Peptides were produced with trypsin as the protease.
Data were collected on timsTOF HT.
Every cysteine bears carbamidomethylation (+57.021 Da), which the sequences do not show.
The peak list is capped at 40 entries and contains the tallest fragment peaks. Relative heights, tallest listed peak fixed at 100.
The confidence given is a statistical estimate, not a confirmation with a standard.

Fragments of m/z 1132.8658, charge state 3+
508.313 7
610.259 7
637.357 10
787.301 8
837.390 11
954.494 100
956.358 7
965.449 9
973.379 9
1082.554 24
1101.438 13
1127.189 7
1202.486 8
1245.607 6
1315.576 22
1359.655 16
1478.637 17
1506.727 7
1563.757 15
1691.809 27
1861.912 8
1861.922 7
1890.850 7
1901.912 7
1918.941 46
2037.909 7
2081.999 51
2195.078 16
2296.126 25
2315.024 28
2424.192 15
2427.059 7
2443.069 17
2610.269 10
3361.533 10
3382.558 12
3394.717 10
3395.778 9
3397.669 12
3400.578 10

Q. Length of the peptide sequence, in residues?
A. It has 28 residues.

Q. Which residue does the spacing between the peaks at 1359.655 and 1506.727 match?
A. That is a gap of 147.072, so it matches phenylalanine (F) (residue mass 147.068).

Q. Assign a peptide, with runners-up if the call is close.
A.
1) ENQWDNWQTLYGGIQGFNYQPGYEYVVK: very high, 98%

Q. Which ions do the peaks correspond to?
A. 508.31 -> y4, 637.36 -> y5, 787.30 -> b6, 954.49 -> y8, 956.36 -> b7-NH3, 973.38 -> b7, 1082.55 -> y9, 1101.44 -> b8, 1127.19 -> p-NH3^3, 1202.49 -> b9, 1245.61 -> y10, 1315.58 -> b10, 1359.66 -> y11, 1478.64 -> b11, 1506.73 -> y12, 1563.76 -> y13, 1691.81 -> y14, 1861.91 -> y16, 1890.85 -> b16, 1901.91 -> y17-NH3, 1918.94 -> y17, 2037.91 -> b17, 2082.00 -> y18, 2195.08 -> y19, 2296.13 -> y20, 2315.02 -> b19, 2424.19 -> y21, 2443.07 -> b20, 2610.27 -> y22

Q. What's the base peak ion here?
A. The signal at m/z 954.494 corresponds to y8, namely the last 8 residues (PGYEYVVK), charge 1+.

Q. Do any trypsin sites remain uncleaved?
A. None were missed.

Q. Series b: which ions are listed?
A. b6, b7, b8, b9, b10, b11, b16, b17, b19 and b20.